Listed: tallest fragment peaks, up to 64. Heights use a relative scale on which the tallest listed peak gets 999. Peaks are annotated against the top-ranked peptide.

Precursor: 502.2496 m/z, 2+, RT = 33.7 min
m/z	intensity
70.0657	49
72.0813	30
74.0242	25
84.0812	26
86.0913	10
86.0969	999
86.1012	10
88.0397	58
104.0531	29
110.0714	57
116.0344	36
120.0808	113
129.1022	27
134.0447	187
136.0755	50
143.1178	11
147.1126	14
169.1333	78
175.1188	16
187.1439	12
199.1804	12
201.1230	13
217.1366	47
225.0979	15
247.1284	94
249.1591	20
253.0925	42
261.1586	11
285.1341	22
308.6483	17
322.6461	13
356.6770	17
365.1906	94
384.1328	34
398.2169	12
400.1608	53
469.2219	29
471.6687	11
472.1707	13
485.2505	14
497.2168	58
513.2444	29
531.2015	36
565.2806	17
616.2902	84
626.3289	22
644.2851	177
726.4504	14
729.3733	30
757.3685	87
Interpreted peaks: y1 at 134.0447; y2 at 247.1284; b4 at 497.2168; b5 at 644.2851; b5++ at 322.6461; b6 at 757.3685; y1-H2O at 116.0344; y5-H2O at 626.3289; a2 at 217.1366; a4 at 469.2219; a5 at 616.2902; a6 at 729.3733; DH-CO internal at 225.0979; DH internal at 253.0925; FI internal at 261.1586; HF internal at 285.1341; MDH internal at 384.1328; HFI internal at 398.2169; DHF internal at 400.1608; DHFI internal at 513.2444; MDHF internal at 531.2015; imm L/I at 86.0969; imm D at 88.0397; imm M at 104.0531; imm H at 110.0714; imm F at 120.0808
What it could be:
* LMDHFILD | probable, 85%
Elemental formula: C46H70N10O13S | Calculated mass: 1002.4845 Da | Error: +0.2 ppm | Bond coverage: 4 of 7 | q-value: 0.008 | Taxon: Acetivibrio thermocellus

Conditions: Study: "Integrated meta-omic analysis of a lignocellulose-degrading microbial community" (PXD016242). Experimental condition: organism: SEM1b microbial consortium (Ruminiclostridium thermocellum, Coprothermobacter proteolyticus, Methanothermobacter thermautotrophicus and others); material: cells from culture; medium: spruce cellulose medium; time: 13 h. The protease here was trypsin. Run on Q Exactive, fragmented with HCD.